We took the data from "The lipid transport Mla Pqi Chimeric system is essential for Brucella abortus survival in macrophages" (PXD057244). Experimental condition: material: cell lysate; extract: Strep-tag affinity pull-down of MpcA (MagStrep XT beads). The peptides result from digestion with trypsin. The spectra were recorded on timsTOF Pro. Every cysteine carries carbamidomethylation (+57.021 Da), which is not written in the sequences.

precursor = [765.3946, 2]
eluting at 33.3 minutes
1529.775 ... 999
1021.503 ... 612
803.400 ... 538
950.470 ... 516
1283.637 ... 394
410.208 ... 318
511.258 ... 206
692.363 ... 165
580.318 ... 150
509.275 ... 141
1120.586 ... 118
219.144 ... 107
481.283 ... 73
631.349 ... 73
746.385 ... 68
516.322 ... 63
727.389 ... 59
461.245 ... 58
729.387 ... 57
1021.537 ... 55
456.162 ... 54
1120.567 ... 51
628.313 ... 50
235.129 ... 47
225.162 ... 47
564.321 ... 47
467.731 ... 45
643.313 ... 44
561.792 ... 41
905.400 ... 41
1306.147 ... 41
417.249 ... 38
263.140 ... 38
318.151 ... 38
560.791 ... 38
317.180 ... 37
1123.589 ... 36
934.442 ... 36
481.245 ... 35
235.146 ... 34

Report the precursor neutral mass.
1528.775 Da; that is (m/z − 1.00728) times 2.

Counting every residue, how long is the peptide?
13 amino acid residues.

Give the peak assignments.
516.322: y4+
631.349: y5+ +D
746.385: y6+ +D
803.400: y7+ +G
950.470: y8+ +F
1021.503: y9+ +A
511.258: y9++
1120.567: y10+ +V
560.791: y10++
1283.637: y11+ +Y
410.208: b3+ +FVY
509.275: b4+ +V
580.318: b5+ +A
727.389: b6+ +F
481.283: a4+
1529.775: p+
235.146: int(VY-CO)
263.140: int(VY)
481.245: int(YVAF)

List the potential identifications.
* FVYVAFGDDNKVR (0.99)

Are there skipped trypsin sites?
n = 1; after K11.

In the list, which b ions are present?
b3, b4, b5 and b6.

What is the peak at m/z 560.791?
That's y10++ at m/z 560.791, in other words the last 10 residues (VAFGDDNKVR), charge 2+.